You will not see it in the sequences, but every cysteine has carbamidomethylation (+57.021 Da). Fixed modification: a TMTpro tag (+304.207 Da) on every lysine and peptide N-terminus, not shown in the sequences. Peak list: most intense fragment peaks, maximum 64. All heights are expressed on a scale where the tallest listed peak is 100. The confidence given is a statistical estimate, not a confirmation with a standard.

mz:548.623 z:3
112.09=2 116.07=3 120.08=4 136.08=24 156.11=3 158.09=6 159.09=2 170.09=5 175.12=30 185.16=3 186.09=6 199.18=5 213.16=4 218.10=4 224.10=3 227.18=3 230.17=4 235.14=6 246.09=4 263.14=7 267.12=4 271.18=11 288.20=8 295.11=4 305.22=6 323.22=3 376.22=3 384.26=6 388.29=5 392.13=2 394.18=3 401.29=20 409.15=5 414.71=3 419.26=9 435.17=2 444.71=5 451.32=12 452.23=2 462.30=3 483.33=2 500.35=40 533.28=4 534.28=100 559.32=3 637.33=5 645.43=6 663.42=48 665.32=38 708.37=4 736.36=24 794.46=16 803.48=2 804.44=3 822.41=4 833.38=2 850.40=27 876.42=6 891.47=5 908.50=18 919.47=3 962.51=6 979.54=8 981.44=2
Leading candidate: NDMANMYVLLR
How sure: almost certain
PTMs: only the fixed ones
Formula: C65[13C]7H119N17[15N]2O20S2
Monoisotopic mass: 1642.8496 Da
Share of listed intensity explained: 86%
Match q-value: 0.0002
Neutral mass: 1642.847 Da
Order not shown by the fragments: none
Identified fragments:
112.09=2[imm. R-NH3] 116.07=3[unknown] 120.08=4[unknown] 136.08=24[imm. Y] 156.11=3[unknown] 158.09=6[y1-NH3] 159.09=2[unknown] 170.09=5[unknown] 175.12=30[y1] 185.16=3[internal VL-CO] 186.09=6[internal AN] 199.18=5[internal LL-CO] 213.16=4[internal VL] 218.10=4[internal NM-CO] 224.10=3[unknown] 227.18=3[internal LL] 230.17=4[unknown] 235.14=6[internal YV-CO] 246.09=4[internal NM] 263.14=7[internal YV] 267.12=4[internal MY-CO] 271.18=11[y2-NH3] 288.20=8[y2] 295.11=4[internal MY] 305.22=6[cleaved tag] 323.22=3[unknown] 376.22=3[internal YVL] 384.26=6[y3-NH3] 388.29=5[unknown] 392.13=2[unknown] 394.18=3[internal MYV] 401.29=20[y3] 409.15=5[internal NMY] 414.71=3[unknown] 419.26=9[b1] 435.17=2[unknown] 444.71=5[unknown] 451.32=12[unknown] 452.23=2[unknown] 462.30=3[unknown] 483.33=2[y4-NH3] 500.35=40[y4] 533.28=4[unknown] 534.28=100[b2] 559.32=3[unknown] 637.33=5[a3] 645.43=6[unknown] 663.42=48[y5] 665.32=38[b3] 708.37=4[a4] 736.36=24[b4] 794.46=16[y6] 803.48=2[unknown] 804.44=3[unknown] 822.41=4[a5] 833.38=2[b5-NH3] 850.40=27[b5] 876.42=6[unknown] 891.47=5[y7-NH3] 908.50=18[y7] 919.47=3[unknown] 962.51=6[y8-NH3] 979.54=8[y8] 981.44=2[b6]

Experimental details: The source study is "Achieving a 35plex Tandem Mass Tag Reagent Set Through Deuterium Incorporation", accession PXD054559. The sample was taken from Homo sapiens. Conditions of this sample: material: cells. Digestion was done with trypsin. Tandem mass spectra were obtained by HCD.